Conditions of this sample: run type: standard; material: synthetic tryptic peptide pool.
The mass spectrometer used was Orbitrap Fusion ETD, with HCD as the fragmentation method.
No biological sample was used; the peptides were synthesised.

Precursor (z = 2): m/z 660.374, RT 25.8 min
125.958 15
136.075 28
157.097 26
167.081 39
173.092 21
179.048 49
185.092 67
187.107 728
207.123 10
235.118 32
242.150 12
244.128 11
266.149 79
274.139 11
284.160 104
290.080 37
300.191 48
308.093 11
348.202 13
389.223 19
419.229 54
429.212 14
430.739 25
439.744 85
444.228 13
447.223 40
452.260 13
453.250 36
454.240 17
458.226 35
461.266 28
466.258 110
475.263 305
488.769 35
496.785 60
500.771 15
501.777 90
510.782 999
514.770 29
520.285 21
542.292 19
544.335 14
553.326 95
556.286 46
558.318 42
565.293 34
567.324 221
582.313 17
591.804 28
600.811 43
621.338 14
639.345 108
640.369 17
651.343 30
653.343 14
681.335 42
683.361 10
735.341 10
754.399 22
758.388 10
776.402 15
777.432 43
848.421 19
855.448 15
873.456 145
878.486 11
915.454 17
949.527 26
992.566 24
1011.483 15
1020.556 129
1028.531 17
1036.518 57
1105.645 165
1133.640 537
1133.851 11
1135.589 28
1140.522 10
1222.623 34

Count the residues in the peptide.
The peptide is 12 residues long.

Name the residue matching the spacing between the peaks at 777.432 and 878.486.
The interval measures 101.054 and matches threonine (T), residue mass 101.048.

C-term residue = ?
That is alanine (A).

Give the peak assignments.
* 187.107 = y2+ +PA
* 300.191 = y3+ +L
* 242.150 = b2+ +IQ
* 777.432 = b6+
* 389.223 = b6++
* 878.486 = b7+ +T
* 439.744 = b7++
* 949.527 = b8+ +A
* 475.263 = b8++
* 1020.556 = b9+ +A
* 510.782 = b9++
* 1133.640 = b10+ +L
* 567.324 = b10++
* 430.739 = b7-H2O++
* 466.258 = b8-H2O++
* 501.777 = b9-H2O++
* 558.318 = b10-H2O++
* 992.566 = a9+
* 1105.645 = a10+
* 173.092 = internal TA
* 244.128 = internal TAA

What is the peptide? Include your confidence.
  IQERLHTAALPA | 99%

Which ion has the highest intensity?
m/z 510.782 represents b9++, namely the first 9 residues (IQERLHTAA), charge 2+.

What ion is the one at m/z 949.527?
Ion b8+ is the peak at m/z 949.527: the first 8 residues (IQERLHTA), charge 1+.